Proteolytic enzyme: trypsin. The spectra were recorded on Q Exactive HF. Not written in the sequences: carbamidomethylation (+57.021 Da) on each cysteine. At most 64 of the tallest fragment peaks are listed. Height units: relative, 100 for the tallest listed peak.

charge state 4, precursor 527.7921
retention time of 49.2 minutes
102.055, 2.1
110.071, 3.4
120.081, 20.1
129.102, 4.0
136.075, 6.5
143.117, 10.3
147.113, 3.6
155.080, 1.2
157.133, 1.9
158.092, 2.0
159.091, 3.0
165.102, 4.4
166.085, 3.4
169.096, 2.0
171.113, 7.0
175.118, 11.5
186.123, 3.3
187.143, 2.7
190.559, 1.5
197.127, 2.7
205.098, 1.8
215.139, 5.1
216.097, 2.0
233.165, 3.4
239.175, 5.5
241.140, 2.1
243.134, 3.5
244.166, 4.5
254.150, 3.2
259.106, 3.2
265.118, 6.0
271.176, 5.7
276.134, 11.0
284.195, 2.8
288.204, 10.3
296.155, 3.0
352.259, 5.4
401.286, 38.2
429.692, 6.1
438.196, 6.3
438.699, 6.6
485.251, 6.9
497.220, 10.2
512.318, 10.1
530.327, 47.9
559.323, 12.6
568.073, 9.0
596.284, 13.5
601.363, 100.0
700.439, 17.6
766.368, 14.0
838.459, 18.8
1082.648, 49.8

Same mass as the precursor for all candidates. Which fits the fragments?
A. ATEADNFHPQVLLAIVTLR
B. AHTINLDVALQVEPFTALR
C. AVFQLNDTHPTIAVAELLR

Chosen: C (AVFQLNDTHPTIAVAELLR). b and y ions matched in the spectrum: 2 for A, 2 for B and 9 for C.

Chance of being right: 99%
Interpreted peaks: 601.36 -> y5, 1082.65 -> y10, 530.33 -> y4, 401.29 -> y3, 120.08 -> imm F, 700.44 -> y6, 559.32 -> b5, 175.12 -> y1, 276.13 -> FQ internal, 288.20 -> y2, 143.12 -> a2, 512.32 -> y4-H2O, 171.11 -> b2, 271.18 -> y2-NH3, 215.14 -> TI internal, 243.13 -> EL internal, 110.07 -> imm H, 284.20 -> IAV internal, 187.14 -> TI-CO internal, 197.13 -> TI-H2O internal, 102.06 -> imm E, 158.09 -> y1-NH3